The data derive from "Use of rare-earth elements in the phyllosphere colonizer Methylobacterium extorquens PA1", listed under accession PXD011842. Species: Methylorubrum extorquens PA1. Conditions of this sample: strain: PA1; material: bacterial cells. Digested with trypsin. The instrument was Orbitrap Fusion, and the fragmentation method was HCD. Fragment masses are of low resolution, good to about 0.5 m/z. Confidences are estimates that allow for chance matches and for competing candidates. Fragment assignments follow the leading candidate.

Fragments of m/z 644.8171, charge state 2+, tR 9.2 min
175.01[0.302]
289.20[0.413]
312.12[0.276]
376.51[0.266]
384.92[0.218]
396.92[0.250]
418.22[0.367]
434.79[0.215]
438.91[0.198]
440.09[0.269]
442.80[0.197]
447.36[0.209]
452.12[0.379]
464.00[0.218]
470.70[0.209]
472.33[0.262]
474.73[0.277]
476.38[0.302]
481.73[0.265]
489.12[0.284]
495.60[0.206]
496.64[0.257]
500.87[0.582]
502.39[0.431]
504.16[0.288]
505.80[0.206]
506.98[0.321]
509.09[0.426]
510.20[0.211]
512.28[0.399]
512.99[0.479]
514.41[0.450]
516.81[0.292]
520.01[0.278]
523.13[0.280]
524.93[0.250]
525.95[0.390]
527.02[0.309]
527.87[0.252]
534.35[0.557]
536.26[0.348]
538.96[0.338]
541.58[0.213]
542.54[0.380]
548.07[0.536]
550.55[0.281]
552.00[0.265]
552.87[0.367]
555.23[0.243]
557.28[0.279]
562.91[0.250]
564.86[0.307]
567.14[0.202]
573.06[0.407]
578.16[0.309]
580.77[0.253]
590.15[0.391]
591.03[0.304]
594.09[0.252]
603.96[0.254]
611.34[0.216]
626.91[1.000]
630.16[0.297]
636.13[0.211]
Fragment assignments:
175.01,y1
289.20,y3
418.22,y4
489.12,y5
502.39,b4
630.16,b5
636.13,p-H2O^2
Candidate: SREEQAVAEGGR (confident, 98%)
Modifications: none
Calculated monoisotopic mass: 1287.6167 Da
Error: +2.3 ppm
Matched intensity: 11%
Backbone bonds with an ion: 6 of 11
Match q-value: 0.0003
Source protein: Methionine aminopeptidase (map, A0A1S1P462)
Protein's organism: Methylorubrum extorquens